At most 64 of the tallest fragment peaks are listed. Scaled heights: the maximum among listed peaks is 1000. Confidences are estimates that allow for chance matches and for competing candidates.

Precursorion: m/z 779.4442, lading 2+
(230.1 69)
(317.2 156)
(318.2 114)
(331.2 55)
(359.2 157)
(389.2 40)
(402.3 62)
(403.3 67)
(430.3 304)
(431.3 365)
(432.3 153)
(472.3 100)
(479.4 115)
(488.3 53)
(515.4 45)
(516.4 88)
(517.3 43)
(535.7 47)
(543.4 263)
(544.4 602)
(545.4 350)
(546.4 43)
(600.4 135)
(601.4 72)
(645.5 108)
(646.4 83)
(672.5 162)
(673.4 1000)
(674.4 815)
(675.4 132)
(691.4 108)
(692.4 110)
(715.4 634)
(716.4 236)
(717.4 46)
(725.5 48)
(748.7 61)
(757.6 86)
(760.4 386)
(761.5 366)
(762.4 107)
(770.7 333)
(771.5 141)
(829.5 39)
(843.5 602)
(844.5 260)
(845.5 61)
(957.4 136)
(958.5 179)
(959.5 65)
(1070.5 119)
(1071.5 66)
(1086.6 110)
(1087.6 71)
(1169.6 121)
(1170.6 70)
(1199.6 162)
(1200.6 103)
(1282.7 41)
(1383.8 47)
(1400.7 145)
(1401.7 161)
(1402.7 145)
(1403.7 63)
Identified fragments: 389.2 = y3; 488.3 = y4; 843.5 = y7; 958.5 = y8; 1086.6 = y9; 1199.6 = y10; 359.2 = b1; 472.3 = b2; 600.4 = b3; 715.4 = b4; 829.5 = b5; 957.4 = b6; 1070.5 = b7; 1169.6 = b8; 1282.7 = b9; 1383.8 = b10; 331.2 = a1; 770.7 = precursor-H2O 2+; 716.4 = b4 isotope; 844.5 = y7 isotope; 959.5 = y8 isotope; 1071.5 = b7 isotope; 1087.6 = y9 isotope; 1170.6 = b8 isotope; 1200.6 = y10 isotope
Hits:
1. (tmt)-ELQDNQIVLTR - 99%
Modified residues: a TMT 6/10/11-plex tag on the N-terminus
Theoretical neutral mass: 1556.8725 Da
Explained intensity: 35%
Stretches of unproven order: none

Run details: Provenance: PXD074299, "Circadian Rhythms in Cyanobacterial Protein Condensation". Material from Synechococcus elongatus PCC 7942 = FACHB-805 was analysed. Experimental condition: strain: PCC 7942; time: dawn; extract: insoluble pellet fraction. The protease here was trypsin. Spectra were recorded on Orbitrap Fusion Lumos using CID fragmentation. The fragment scans are low resolution (about ±0.5 m/z).